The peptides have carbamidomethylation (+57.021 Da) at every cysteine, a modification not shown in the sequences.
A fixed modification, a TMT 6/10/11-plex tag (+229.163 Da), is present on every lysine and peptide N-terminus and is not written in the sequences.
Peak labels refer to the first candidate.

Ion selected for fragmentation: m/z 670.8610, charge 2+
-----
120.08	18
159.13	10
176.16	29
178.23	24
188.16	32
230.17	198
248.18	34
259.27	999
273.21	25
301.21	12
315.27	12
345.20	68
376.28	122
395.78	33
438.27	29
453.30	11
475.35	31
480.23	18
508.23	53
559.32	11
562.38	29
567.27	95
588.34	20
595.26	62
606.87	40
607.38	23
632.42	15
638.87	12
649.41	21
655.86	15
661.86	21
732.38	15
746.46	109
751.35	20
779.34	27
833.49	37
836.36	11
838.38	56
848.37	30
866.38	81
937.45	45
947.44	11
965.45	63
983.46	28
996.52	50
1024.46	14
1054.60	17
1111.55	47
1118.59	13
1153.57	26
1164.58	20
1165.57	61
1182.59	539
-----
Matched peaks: 376.28 [y(1) +K] | 475.35 [y(2) +V] | 562.38 [y(3) +S] | 649.41 [y(4) +S] | 746.46 [y(5) +P] | 833.49 [y(6) +S] | 996.52 [y(7) +M(diox)] | 345.20 [b(1) +D] | 508.23 [b(2) +M(diox)] | 595.26 [b(3) +S] | 779.34 [b(5) +PS] | 866.38 [b(6) +S] | 965.45 [b(7) +V] | 848.37 [b(6)-H2O] | 947.44 [b(7)-H2O] | 480.23 [a(2)] | 567.27 [a(3)] | 751.35 [a(5)] | 838.38 [a(6)] | 937.45 [a(7)] | 661.86 [precursor-H2O++] | 230.17 [whole tag]
Peptide: DM(diox)SPSSVK
Reliability: 90%
Elemental formula: C50[13C]8H99N11[15N]2O20S | Precursor mass error: +1.1 ppm | Intensity explained: 36% | Backbone bonds with an ion: 7 of 7 | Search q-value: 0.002 | Species: Bacillus subtilis

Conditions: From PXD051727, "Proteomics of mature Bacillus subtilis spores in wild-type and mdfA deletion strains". The sample derives from Bacillus subtilis PY79. The proteins underwent trypsin digestion. Data were collected on Orbitrap Fusion.